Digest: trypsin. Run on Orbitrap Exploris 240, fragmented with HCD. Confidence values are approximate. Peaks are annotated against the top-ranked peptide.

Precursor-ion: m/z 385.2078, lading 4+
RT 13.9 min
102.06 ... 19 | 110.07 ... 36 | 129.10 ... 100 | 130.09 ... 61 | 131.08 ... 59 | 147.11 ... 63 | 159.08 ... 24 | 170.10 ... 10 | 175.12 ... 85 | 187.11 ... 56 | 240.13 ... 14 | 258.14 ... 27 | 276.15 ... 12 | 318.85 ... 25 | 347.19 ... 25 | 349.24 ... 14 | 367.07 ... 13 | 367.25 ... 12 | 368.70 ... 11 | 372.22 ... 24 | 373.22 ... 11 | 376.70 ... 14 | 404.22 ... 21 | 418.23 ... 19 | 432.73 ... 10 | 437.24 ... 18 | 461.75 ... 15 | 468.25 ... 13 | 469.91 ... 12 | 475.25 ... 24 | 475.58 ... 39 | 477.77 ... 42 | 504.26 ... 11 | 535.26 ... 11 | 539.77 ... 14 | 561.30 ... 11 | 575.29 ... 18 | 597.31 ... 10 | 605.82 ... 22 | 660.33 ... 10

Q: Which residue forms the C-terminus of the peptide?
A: Lysine, i.e. K.

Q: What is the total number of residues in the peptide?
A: 14 amino acid residues.

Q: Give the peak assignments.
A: 102.06 [imm E] | 110.07 [imm H] | 129.10 [y1-H2O] | 130.09 [y1-NH3] | 147.11 [y1] | 258.14 [y2-H2O] | 276.15 [y2] | 347.19 [y3] | 404.22 [y11^3] | 418.23 [y4] | 437.24 [y12^3] | 475.25 [y5] | 475.58 [y13^3] | 597.31 [y11-NH3^2] | 605.82 [y11^2] | 660.33 [y7]

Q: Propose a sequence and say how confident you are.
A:
1) IDVHRKENAGAAEK [very strong, 99%]

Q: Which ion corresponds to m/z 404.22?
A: What appears at m/z 404.22 is y11^3, namely the last 11 residues (HRKENAGAAEK), charge 3+.

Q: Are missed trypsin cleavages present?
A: Yes, 2: after R5 and K6.

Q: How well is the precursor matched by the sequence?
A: Theory gives m/z 385.2075; the error is then +0.8 ppm.